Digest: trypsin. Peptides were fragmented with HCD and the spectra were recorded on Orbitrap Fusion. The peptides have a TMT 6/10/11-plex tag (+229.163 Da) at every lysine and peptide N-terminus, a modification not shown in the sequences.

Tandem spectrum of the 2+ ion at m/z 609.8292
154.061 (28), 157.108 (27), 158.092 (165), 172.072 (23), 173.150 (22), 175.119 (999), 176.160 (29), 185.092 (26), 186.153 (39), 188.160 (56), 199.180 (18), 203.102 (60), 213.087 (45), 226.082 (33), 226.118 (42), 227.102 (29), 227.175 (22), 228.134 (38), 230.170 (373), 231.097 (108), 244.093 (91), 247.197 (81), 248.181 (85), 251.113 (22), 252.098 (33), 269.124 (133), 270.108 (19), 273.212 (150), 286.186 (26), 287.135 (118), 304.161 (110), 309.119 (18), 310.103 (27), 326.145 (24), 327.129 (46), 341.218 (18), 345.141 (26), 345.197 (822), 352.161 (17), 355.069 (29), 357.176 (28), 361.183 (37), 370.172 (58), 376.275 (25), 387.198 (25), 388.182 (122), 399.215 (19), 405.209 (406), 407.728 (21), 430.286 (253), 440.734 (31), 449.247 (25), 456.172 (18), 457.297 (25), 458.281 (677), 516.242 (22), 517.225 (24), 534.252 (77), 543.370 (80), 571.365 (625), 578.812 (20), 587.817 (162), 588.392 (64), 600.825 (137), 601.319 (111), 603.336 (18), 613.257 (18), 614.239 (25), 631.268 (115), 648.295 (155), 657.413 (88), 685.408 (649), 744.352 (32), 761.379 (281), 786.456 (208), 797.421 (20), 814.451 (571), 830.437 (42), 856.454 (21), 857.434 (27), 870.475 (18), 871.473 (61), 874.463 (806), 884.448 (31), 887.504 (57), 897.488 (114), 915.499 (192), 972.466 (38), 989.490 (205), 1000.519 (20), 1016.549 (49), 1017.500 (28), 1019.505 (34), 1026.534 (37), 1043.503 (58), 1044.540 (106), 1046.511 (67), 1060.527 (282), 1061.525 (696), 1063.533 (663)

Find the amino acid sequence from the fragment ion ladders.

For precursor m/z 609.8292 and charge 2+: neutral mass 1217.644 Da.

With water plus a proton (19.018) as the starting point, the y ladder from the C-terminus reads:
y1 175.119: +156.101 = R
y2 304.161: +129.042 = E
y3 405.209: +101.048 = T
y4 534.252: +129.043 = E
y5 648.295: +114.043 = N
y6 761.379: +113.084 = L/I
y7 874.463: +113.084 = L/I
Between the last y ion and the whole peptide (MH+): 344.19 = D with the terminal +229.16

b series, read from the N-terminus, starting from a proton (1.007):
b1 345.197: +344.190 = D with the terminal +229.16
b2 458.281: +113.084 = L/I
b3 571.365: +113.084 = L/I
b4 685.408: +114.043 = N
b5 814.451: +129.043 = E
b6 915.499: +101.048 = T
b7 1044.540: +129.041 = E
Whole peptide (MH+, less water) minus the last b ion: 156.10 = R

The spectrum is assigned to DILNETER, calculated mass 1217.645 Da. Note that the steps do not separate L from I.

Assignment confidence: 0.99
Matched peaks:
| m/z | ion |
|---|---|
| 175.119 | y1 +R |
| 304.161 | y2 +E |
| 405.209 | y3 +T |
| 534.252 | y4 +E |
| 648.295 | y5 +N |
| 761.379 | y6 +L |
| 874.463 | y7 +I |
| 345.197 | b1 +D |
| 458.281 | b2 +I |
| 571.365 | b3 +L |
| 685.408 | b4 +N |
| 814.451 | b5 +E |
| 915.499 | b6 +T |
| 1044.540 | b7 +E |
| 157.108 | y1-H2O |
| 158.092 | y1-NH3 |
| 287.135 | y2-NH3 |
| 387.198 | y3-H2O |
| 388.182 | y3-NH3 |
| 516.242 | y4-H2O |
| 517.225 | y4-NH3 |
| 631.268 | y5-NH3 |
| 744.352 | y6-NH3 |
| 856.454 | y7-H2O |
| 857.434 | y7-NH3 |
| 797.421 | b5-NH3 |
| 897.488 | b6-H2O |
| 1026.534 | b7-H2O |
| 430.286 | a2 |
| 543.370 | a3 |
| 657.413 | a4 |
| 786.456 | a5 |
| 887.504 | a6 |
| 1016.549 | a7 |
| 600.825 | prec-H2O++ |
| 601.319 | prec-NH3++ |
| 199.180 | int. IL-CO |
| 203.102 | int. ET-CO |
| 213.087 | int. ET-H2O |
| 226.082 | int. NE-H2O |
| 227.175 | int. IL |
| 228.134 | int. LN |
| 231.097 | int. ET |
| 244.093 | int. NE |
| 327.129 | int. NET-H2O |
| 341.218 | int. ILN |
| 345.141 | int. NET |
| 357.176 | int. LNE |
| 230.170 | whole tag |